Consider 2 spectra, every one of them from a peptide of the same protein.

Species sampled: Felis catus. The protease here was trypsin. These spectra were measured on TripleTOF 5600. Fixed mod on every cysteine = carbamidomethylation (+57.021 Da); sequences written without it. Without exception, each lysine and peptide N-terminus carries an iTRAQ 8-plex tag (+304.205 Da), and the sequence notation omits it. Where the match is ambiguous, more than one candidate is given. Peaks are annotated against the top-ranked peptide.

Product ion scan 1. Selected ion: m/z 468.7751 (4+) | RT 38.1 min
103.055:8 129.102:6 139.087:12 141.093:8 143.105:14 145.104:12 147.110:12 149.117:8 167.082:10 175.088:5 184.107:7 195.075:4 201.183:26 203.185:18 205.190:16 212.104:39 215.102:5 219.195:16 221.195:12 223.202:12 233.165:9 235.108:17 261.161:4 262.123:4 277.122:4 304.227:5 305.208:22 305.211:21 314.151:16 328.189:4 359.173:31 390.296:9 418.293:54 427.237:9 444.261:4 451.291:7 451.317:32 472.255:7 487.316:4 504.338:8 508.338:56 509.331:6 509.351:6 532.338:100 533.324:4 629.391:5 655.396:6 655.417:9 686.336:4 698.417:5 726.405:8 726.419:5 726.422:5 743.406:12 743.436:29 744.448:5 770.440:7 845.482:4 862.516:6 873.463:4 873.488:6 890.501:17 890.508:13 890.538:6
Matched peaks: 451.317 = y1 +K, 508.338 = y2 +G, 770.440 = y4 +DF, 418.293 = b1 +L, 532.338 = b2 +N, 629.391 = b3 +P, 743.436 = b4 +N, 890.501 = b5 +F, 726.405 = b4-NH3, 390.296 = a1, 504.338 = a2, 184.107 = int. NP-CO, 212.104 = int. NP, 215.102 = int. VD, 233.165 = int. FL-CO, 261.161 = int. FL, 359.173 = int. PNF, 472.255 = int. PNFL, 305.211 = cleaved tag
Matches:
* LNPNFLVDFGK, firm, 99%

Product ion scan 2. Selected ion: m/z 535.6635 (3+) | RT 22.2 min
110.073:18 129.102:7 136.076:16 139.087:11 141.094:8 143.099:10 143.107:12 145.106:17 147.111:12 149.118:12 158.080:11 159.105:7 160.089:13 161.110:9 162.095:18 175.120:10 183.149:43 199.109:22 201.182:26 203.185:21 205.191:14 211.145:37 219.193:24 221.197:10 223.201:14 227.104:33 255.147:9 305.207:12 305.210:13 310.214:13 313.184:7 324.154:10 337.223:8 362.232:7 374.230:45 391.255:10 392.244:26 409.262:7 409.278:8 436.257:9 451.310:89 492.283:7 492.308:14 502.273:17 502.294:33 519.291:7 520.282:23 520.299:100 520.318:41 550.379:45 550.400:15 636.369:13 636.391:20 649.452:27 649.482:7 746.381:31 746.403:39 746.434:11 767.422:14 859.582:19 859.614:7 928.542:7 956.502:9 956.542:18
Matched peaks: 451.310 = y1 +K, 550.379 = y2 +V, 649.452 = y3 +V, 859.582 = y5 +PL, 392.244 = b1 +S, 520.299 = b2 +Q, 746.403 = b4 +PE, 956.542 = b6 +PL, 502.294 = b2-H2O, 492.308 = a2, 324.154 = int. PEP, 409.278 = int. PLVV, 305.210 = cleaved tag
Matches:
* SQPEPLVVK, firm, 99%

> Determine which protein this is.
Methanethiol oxidase (SELENBP1, A0ABI7Z859).

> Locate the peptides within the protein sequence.
SQPEPLVVK (380-388), LNPNFLVDFGK (447-457).

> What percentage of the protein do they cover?
Sequence coverage: 20/481 residues, 4%.